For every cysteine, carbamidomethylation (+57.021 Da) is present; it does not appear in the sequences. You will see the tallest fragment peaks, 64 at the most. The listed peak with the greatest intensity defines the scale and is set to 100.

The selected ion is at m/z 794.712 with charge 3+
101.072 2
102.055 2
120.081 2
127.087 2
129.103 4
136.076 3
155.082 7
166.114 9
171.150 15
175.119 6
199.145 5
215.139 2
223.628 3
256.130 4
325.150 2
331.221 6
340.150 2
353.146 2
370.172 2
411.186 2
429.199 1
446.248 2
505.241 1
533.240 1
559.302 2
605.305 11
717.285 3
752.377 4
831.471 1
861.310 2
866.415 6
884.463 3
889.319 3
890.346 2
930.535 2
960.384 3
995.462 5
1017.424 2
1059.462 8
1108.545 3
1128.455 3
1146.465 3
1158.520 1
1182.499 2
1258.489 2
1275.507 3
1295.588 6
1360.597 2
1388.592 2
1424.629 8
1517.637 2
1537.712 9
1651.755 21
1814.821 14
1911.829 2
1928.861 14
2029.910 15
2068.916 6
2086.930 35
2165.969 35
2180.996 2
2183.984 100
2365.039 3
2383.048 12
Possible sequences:
1. VVPGTNYNLEIQCGM(diox)IDDRR (strong, 85%)
Cleavages seen: 13 of 19
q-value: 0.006
Taxon: Trypanosoma brucei
Order not fixed by the main ion series: Q12-D17
Marked peaks: 175.12 (y1); 331.22 (y2); 166.11 (y2(2+)); 446.25 (y3); 223.63 (y3(2+)); 1182.50 (y9); 1295.59 (y10); 1424.63 (y11); 1537.71 (y12); 1651.76 (y13); 1814.82 (y14); 1928.86 (y15); 2029.91 (y16); 2086.93 (y17); 2183.98 (y18); 199.15 (b2); 1911.83 (y15-NH3); 2068.92 (y17-H2O); 2165.97 (y18-H2O); 171.15 (a2); 127.09 (internal PG-CO); 155.08 (internal PG); 256.13 (internal PGT); 370.17 (internal PGTN); 505.24 (internal NYNL); 533.24 (internal PGTNY); 101.07 (immonium Q); 102.06 (immonium E); 136.08 (immonium Y)

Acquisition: Sample species: Trypanosoma brucei. Proteins were cut into peptides with trypsin. The mass spectrometer used for acquisition was Q Exactive. Charge deconvolution was applied to those fragments whose charge was readable.